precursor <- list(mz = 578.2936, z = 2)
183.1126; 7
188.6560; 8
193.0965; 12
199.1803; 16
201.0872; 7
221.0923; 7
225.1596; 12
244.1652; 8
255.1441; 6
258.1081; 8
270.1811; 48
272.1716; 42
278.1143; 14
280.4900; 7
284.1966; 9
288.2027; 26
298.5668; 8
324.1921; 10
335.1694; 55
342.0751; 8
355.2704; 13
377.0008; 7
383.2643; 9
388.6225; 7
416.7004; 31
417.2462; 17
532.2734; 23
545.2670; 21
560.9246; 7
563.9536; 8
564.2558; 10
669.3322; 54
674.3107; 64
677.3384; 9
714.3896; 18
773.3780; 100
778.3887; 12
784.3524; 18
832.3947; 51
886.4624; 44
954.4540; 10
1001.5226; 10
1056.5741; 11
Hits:
1. [Gln->pyro-Glu]-QVIYHDELR: 0.99
Molecular formula: C52H78N14O16; Theoretical neutral mass: 1154.5720 Da; Mass error: +0.5 ppm; Intensity explained: 33%; Bond coverage: 5 of 8; Organism: Chlorobaculum tepidum; Order taken from the database: Q1-I3, L8-R9
Labelled peaks: 183.11 = a2 | 193.10 = b2-H2O | 288.20 = y2 | 324.19 = b3 | 335.17 = y5++ | 416.70 = y6++ | 417.25 = y3 | 532.27 = y4 | 669.33 = y5 | 832.39 = y6
Another precursor seems to contribute: VGLIVESGEPR (2+, m/z 578.32): 270.18 = b3 | 272.17 = y2 | 383.26 = b4 | 545.27 = y5 | 674.31 = y6 | 773.38 = y7 | 886.46 = y8 | 1056.57 = y10

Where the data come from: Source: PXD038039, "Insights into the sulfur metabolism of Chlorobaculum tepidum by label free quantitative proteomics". Taxonomy: Chlorobaculum tepidum TLS. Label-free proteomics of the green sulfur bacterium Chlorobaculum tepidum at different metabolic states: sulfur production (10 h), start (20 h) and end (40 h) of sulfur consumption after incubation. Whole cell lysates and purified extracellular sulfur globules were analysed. Sample conditions: material: whole cell lysate; time: 20 hours post incubation. Proteins were proteolysed with trypsin. The data were collected using HCD fragmentation.